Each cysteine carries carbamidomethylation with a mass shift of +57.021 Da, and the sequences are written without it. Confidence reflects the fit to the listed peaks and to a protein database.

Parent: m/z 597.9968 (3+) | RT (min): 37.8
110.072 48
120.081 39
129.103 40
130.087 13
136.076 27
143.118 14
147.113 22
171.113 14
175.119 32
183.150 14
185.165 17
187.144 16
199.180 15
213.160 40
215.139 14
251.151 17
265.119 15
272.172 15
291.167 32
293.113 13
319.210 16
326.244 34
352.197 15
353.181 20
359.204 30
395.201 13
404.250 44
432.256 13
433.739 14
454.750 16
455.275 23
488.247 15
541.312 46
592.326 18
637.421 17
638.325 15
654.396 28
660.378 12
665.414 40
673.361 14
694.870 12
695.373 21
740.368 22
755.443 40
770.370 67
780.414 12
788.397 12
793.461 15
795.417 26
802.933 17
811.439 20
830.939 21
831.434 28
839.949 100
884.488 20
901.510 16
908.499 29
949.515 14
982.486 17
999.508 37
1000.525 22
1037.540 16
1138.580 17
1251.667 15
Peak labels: 147.113 y1, 291.167 y3, 404.250 y4, 541.312 y5, 654.396 y6, 755.443 y7, 884.488 y8, 999.508 y9, 811.439 y14^2, 839.949 y15^2, 171.113 b2, 455.275 b4, 665.414 b6, 793.461 b7, 908.499 b8, 454.750 b8^2, 1037.540 b9, 1138.580 b10, 1251.667 b11, 694.870 b12^2, 129.103 y1-18, 130.087 y1-17, 433.739 y8-18^2, 982.486 y9-17, 802.933 y14-17^2, 830.939 y15-18^2, 831.434 y15-17^2, 143.118 a2, 592.326 parent-17^3, 187.144 int(TL-28), 215.139 int(TL), 251.151 int(LH), 352.197 int(TLH), 395.201 int(HLGS), 110.072 immonium H
Best candidate: LGQRPLQN(deam)ETLHLGSK
Estimated confidence: 0.99
PTMs: deamidation on N8; Molecular formula: C77H130N24O25; Calculated mass: 1790.9639 Da; Error: +2.6 ppm; From protein: Protein FAM187B (FAM187B, Q17R55); Observed mass: 1790.969 Da; Residues the ladder does not order: Q3-R4, P5-L6, G14-S15

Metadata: The sample was prepared from Homo sapiens. Fragmentation technique: HCD.